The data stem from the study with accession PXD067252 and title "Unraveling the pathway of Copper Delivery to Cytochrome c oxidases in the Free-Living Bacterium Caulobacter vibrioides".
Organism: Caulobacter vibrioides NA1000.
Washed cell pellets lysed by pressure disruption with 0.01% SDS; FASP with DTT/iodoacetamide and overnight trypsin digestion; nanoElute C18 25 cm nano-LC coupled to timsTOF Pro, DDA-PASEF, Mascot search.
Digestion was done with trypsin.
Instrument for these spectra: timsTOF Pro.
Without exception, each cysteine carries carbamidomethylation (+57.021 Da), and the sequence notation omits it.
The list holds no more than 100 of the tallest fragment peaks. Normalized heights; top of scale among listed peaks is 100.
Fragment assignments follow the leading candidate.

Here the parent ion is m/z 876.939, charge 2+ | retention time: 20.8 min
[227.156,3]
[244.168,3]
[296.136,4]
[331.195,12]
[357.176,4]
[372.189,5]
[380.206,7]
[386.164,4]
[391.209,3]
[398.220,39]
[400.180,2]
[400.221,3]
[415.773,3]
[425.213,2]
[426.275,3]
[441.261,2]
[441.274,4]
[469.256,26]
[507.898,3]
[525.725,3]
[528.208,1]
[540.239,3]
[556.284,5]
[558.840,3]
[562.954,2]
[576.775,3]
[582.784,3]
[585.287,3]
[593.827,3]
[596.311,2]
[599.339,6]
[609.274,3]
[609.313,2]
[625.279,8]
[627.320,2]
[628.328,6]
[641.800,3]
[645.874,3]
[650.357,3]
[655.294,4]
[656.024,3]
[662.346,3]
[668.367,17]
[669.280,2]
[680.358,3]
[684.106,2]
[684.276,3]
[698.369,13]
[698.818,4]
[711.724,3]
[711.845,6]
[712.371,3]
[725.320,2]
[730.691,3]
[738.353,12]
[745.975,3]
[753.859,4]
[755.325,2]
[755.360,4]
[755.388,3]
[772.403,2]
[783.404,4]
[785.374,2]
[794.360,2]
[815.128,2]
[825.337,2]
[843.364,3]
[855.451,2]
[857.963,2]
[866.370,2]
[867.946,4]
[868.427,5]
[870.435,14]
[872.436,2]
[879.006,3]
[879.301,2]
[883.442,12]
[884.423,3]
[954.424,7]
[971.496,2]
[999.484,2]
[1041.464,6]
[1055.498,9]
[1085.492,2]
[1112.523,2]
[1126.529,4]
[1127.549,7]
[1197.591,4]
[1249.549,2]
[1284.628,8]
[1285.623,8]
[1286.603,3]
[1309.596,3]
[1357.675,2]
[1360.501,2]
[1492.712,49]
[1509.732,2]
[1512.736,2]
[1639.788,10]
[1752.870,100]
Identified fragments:
244.17: y2 +PK
331.20: y3 +S
668.37: y6 +SHL
783.40: y7 +D
870.44: y8 +S
1055.50: y10 +GQ
1126.53: y11 +A
1197.59: y12 +A
1284.63: y13 +S
1492.71: y15 +HA
1639.79: y16 +F
398.22: b3 +LFH
469.26: b4 +A
556.28: b5 +S
627.32: b6 +A
698.37: b7 +A
755.39: b8 +G
883.44: b9 +Q
1085.49: b11 +SD
1309.60: b13 +SH
655.29: b13²⁺
711.85: b14²⁺ +L
1509.73: b15 +S
755.36: b15²⁺
426.28: y4-H2O
650.36: y6-H2O
738.35: y15-NH3²⁺
380.21: b3-H2O
609.31: b6-H2O
680.36: b7-H2O
441.26: a4
855.45: a9
867.95: precursor-H2O²⁺
868.43: precursor-NH3²⁺
1752.87: precursor
296.14: int. HAS
425.21: int. SHLS
1285.62: y13+i
Candidate: LFHASAAGQSDSHLSPK
How sure: high
Monoisotopic mass: 1751.8591 Da; Explained intensity: 68%; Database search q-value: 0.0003; Species: Caulobacter vibrioides; Termini: one end was not made by the enzyme; Residues whose order the peaks leave open: S12-H13, P16-K17